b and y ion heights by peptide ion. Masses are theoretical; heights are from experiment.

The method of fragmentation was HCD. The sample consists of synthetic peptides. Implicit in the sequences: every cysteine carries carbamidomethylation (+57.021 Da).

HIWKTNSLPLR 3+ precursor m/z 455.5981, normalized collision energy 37
175.119:100.0 y1
193.132:2.5 y3^2+
251.150:18.5 b2
288.203:9.5 y2
385.256:48.3 y3
437.230:7.5 b3
498.340:16.4 y4
585.372:14.7 y5
699.415:14.6 y6
800.462:18.5 y7
928.557:7.7 y8

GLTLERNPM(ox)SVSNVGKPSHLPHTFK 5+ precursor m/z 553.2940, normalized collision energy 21
147.113:7.9 y1
171.113:100.0 b2
272.160:69.3 b3
315.174:13.4 y5^2+
385.245:8.6 b4
516.948:15.7 y14^3+
532.288:34.8 y4
578.981:37.7 y16^3+
624.846:41.9 y11^2+
629.341:47.6 y5
660.344:46.3 y18^3+
731.402:15.2 y13^2+
750.392:12.5 y20^3+
774.918:76.1 y14^2+
784.431:53.3 b7
793.406:53.4 y21^3+
831.101:11.4 y22^3+
867.968:19.6 y16^2+

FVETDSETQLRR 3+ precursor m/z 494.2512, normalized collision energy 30
175.119:4.0 y1
247.144:8.2 b2
337.209:3.3 y5^2+
376.187:0.9 b3
401.730:0.8 y6^2+
445.246:19.9 y7^2+
502.760:5.7 y8^2+
553.283:21.6 y9^2+
592.261:0.2 b5
617.805:100.0 y10^2+
667.339:20.9 y11^2+
673.410:0.6 y5

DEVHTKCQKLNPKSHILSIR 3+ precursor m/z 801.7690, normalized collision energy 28
175.119:26.9 y1
245.077:40.0 b2
288.203:5.6 y2
344.145:7.2 b3
375.235:8.9 y3
413.251:4.3 y7^2+
481.204:40.5 b4
488.319:21.0 y4
525.825:75.7 y9^2+
563.769:15.8 b9^2+
582.252:30.9 b5
582.846:35.8 y10^2+
601.403:17.5 y5
620.311:28.0 b10^2+
639.388:15.9 y11^2+
677.333:74.3 b11^2+
703.436:14.9 y12^2+
710.347:11.1 b6
725.859:10.9 b12^2+
738.462:27.1 y6
767.465:12.0 y13^2+
789.906:30.9 b13^2+
825.494:71.5 y7
833.422:13.1 b14^2+
847.480:57.5 y14^2+
901.952:9.4 b15^2+
911.528:67.1 y15^2+
958.494:11.1 b16^2+
962.051:100.0 y16^2+
998.436:4.9 b8
1015.036:5.2 b17^2+
1030.581:43.4 y17^2+
1050.642:78.1 y9
1115.094:6.8 b19^2+
1126.531:6.3 b9
1164.685:28.1 y10
1239.615:5.8 b10
1277.769:5.3 y11
1353.658:10.7 b11

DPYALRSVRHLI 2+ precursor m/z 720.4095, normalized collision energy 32
132.102:2.5 y1
213.087:1.5 b2
245.186:1.0 y2
376.150:1.5 b3
382.245:2.7 y3
447.187:0.9 b4
529.791:1.3 b9^2+
538.346:0.5 y4
614.370:0.8 y10^2+
662.896:100.0 y11^2+
716.373:0.5 b6
724.446:2.0 y6
1058.574:0.5 b9

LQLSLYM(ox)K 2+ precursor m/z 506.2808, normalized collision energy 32
147.113:7.6 y1
242.150:100.0 b2
294.148:42.0 y2
329.167:2.2 y5^2+
355.234:8.3 b3
385.709:1.0 y6^2+
442.266:1.8 b4
449.739:1.2 y7^2+
457.212:43.0 y3
570.296:17.5 y4
657.328:47.6 y5
770.412:76.4 y6
898.470:4.2 y7